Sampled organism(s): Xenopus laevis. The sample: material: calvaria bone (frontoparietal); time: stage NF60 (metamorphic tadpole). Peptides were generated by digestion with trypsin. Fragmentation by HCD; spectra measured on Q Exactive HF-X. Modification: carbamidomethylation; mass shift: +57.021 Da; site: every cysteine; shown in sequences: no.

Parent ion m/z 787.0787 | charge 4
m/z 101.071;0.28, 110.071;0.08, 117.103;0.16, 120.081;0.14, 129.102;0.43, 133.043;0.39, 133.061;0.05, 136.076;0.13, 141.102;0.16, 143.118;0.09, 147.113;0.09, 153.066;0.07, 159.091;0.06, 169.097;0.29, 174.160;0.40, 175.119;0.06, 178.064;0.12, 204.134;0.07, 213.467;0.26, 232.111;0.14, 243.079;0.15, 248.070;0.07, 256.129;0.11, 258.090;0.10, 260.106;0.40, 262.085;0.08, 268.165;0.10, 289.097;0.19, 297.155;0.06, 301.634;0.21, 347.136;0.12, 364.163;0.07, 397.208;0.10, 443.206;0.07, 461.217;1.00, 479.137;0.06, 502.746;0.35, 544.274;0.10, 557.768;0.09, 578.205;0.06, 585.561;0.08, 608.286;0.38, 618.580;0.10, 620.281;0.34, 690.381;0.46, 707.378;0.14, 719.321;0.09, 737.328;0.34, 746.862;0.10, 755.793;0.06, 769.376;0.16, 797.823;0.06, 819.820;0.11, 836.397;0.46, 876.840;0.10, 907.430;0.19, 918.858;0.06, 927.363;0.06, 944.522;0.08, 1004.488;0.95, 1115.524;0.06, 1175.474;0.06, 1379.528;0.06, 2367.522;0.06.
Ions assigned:
ion	m/z
y1 +K	147.113
y2 +G	204.134
y3 +C	364.163
y4 +P	461.217
y5 +F	608.286
y6 +E	737.328
y7 +V	836.397
y8 +A	907.430
y9 +P	1004.488
y9^2	502.746
b2 +VC	260.106
b3 +S	347.136
b5 +CA	578.205
b13^2	755.793
b14^2 +Q	819.820
b15^2 +N	876.840
b16^2 +T	927.363
y1-H2O	129.102
y4-H2O	443.206
y6-H2O	719.321
y10-NH3	1115.524
y10-H2O^2	557.768
b16-NH3^2	918.858
a2	232.111
internal PA-CO	141.102
internal PA	169.097
internal CS	248.070
internal PC	258.090
internal TC	262.085
internal PAV	268.165
internal CQ	289.097
internal QPA	297.155
internal PAVE	397.208
internal CSCA	479.137
internal PAVEF	544.274
imm Q	101.071
imm H	110.071
imm F	120.081
imm C(cam)	133.043
imm Y	136.076
Assignment: VCSCATGYMLHDDQNTCQPAVEFPCGK 99%
Modified residues: only the fixed ones; Molecular formula: C129H197N37O45S5; Calculated monoisotopic mass: 3144.2868 Da; Cleavages seen: 16 of 26; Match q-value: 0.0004; Order taken from the database: V1-C2, C4-A5, T6-D13, C17-Q18